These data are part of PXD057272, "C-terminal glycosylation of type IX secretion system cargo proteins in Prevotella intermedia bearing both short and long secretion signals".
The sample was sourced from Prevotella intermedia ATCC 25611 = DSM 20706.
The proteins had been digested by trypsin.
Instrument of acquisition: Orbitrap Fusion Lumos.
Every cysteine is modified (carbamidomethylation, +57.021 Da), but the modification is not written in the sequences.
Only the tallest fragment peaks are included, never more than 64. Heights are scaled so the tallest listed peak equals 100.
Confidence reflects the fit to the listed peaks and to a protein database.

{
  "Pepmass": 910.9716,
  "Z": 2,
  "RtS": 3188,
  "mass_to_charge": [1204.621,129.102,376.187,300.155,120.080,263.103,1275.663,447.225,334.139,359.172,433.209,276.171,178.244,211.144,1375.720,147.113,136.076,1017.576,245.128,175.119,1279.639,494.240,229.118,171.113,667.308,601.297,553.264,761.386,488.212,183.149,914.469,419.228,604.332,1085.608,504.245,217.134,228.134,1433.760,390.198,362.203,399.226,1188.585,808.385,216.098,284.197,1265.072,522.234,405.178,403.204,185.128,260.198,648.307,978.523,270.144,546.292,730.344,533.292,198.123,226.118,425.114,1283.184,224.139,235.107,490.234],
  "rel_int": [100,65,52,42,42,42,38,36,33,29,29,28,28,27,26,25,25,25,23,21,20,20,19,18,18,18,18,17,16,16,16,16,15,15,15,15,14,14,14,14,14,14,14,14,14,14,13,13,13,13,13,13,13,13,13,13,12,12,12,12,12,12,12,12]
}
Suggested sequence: FDIAVAPEFNIELTNK
P(correct): 99%
Not ruled out: -
Modifications: none; Mass error: -3.8 ppm; Share of listed intensity explained: 45%; Cleavages seen: 9 of 15; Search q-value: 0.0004
Labelled peaks: 147.113 [y_1]; 362.203 [y_3]; 604.332 [y_5]; 978.523 [y_8]; 1204.621 [y_10]; 1275.663 [y_11]; 263.103 [b_2]; 376.187 [b_3]; 447.225 [b_4]; 546.292 [b_5]; 129.102 [y_1-H2O]; 235.107 [a_2]; 419.228 [a_4]; 284.197 [int. IAV]; 300.155 [int. DIA]; 399.226 [int. DIAV]; 488.212 [int. PEFN]; 504.245 [int. EFNI]; 601.297 [int. PEFNI]; 730.344 [int. PEFNIE]; 120.080 [imm F]